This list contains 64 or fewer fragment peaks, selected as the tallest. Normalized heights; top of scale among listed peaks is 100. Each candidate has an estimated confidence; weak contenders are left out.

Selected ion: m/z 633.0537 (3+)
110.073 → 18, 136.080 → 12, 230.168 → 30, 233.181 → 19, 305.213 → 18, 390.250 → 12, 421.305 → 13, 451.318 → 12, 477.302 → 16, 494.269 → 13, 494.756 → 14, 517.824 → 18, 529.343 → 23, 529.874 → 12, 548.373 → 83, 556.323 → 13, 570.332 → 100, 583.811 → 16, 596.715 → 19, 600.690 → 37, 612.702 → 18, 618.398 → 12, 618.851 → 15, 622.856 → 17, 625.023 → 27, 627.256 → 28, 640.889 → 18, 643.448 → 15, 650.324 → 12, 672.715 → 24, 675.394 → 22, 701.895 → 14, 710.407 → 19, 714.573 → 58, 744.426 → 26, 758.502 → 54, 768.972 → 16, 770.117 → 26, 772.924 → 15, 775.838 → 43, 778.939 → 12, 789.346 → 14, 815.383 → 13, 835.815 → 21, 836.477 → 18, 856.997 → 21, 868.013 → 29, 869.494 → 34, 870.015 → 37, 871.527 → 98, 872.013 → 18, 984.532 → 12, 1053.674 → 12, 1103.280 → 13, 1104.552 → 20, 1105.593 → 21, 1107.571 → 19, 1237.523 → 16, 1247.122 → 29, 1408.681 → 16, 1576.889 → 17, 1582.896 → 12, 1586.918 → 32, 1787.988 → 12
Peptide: (+304.21)-GC(+57.02)QGK(+304.21)PLPK(+304.21)
Conf.: confident
PTMs: a TMTpro tag on the N-terminus, carbamidomethylation on C2, a TMTpro tag on K5 and a TMTpro tag on K9 | Precursor error: -2.3 ppm | Matched intensity: 23% | Bond coverage: 5 of 8 | Source protein: Mast/stem cell growth factor receptor Kit (KIT, P10721) | Organism: Homo sapiens | Neutral mass: 1896.139 Da
Fragment matches: whole tag (305.213) | y1 (451.318) | a2 (494.269) | y2 (548.373) | b5++ (570.332) | b6++ (618.851) | y3-H2O (643.448) | b3 (650.324) | b7++ (675.394) | y4 (758.502)

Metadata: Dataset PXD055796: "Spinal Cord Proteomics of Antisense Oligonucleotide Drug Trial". Sample organism: Homo sapiens. Sample details: run type: fraction series; material: spinal cord tissue; extract: high-pH reversed-phase peptide fraction; fraction: 25. Proteolysis: trypsin. For these measurements the instrument was Orbitrap Astral and fragmentation was done by HCD.